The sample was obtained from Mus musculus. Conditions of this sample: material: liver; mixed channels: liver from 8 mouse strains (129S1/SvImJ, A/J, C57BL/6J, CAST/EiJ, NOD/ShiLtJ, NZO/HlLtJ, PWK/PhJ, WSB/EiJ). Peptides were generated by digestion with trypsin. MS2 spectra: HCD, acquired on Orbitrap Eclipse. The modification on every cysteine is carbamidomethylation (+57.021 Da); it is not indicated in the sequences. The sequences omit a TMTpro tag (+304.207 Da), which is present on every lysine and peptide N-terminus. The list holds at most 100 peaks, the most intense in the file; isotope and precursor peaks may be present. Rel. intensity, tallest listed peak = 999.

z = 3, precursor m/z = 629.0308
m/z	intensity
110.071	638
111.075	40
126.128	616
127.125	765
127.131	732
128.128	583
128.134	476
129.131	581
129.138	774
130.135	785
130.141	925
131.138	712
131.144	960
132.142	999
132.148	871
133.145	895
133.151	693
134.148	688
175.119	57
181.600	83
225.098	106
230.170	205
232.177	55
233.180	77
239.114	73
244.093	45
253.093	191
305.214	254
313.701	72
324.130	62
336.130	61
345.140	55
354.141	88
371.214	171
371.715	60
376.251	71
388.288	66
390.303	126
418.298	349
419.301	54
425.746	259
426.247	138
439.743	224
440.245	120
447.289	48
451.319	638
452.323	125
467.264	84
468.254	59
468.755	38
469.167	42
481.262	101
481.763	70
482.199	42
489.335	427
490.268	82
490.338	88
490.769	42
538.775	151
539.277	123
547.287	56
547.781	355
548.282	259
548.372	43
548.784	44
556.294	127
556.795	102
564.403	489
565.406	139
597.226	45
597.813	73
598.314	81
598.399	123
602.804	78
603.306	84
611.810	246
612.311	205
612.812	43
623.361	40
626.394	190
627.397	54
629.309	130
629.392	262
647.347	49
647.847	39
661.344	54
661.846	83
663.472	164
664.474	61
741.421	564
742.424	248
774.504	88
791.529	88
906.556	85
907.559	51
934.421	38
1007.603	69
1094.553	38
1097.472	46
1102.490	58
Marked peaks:
- y1, 451.319
- y2, 564.403
- y3, 663.472
- y4, 791.529
- y5, 906.556
- y6, 1007.603
- b1, 418.298
- b2, 489.335
- b3, 626.394
- b3++, 313.701
- b4, 741.421
- b4++, 371.214
- b5++, 439.743
- b6++, 490.268
- b7, 1094.553
- b7++, 547.781
- b8++, 611.810
- b9++, 661.344
- y4-NH3, 774.504
- b6-H2O++, 481.262
- b7-H2O++, 538.775
- b8-H2O++, 602.804
- a1, 390.303
- a3, 598.399
- precursor-NH3+++, 623.361
- internal-HD-CO, 225.098
- internal-HT, 239.114
- internal-DQ, 244.093
- internal-HD, 253.093
- internal-AHD, 324.130
- internal-DHT-H2O, 336.130
- internal-TDQ, 345.140
- internal-DHT, 354.141
- internal-DHTD, 469.167
- internal-HTDQ, 482.199
- imm H, 110.071
- cleaved tag, 305.214
- reporter ion, 126.128
- reporter ion, 127.125
- reporter ion, 127.131
- reporter ion, 128.128
- reporter ion, 128.134
- reporter ion, 129.131
- reporter ion, 129.138
- reporter ion, 130.135
- reporter ion, 130.141
- reporter ion, 131.138
- reporter ion, 131.144
- reporter ion, 132.142
- reporter ion, 132.148
- reporter ion, 133.145
- reporter ion, 133.151
- reporter ion, 134.148
- imm H iso1, 111.075
- b4++ iso1, 371.715
- b1 iso1, 419.301
- b5++ iso1, 440.245
- y1 iso1, 452.323
- b6-H2O++ iso1, 481.763
- b2 iso1, 490.338
- b6++ iso1, 490.769
- b7-H2O++ iso1, 539.277
- b7++ iso1, 548.282
- b7++ iso2, 548.784
- y2 iso1, 565.406
- b8-H2O++ iso1, 603.306
- b8++ iso1, 612.311
- b8++ iso2, 612.812
- b3 iso1, 627.397
- b9++ iso1, 661.846
- y3 iso1, 664.474
- b4 iso1, 742.424
- y5 iso1, 907.559
Match: LAHDHTDQVIK
Posterior probability: 99%
Competing matches: none close
Mods: only the fixed ones | Formula: C71[13C]14H139N19[15N]4O24 | Precursor mass error: -0.5 ppm | Explained intensity: 90% | Cleavages seen: 10 of 10 | Observed mass: 1884.071 Da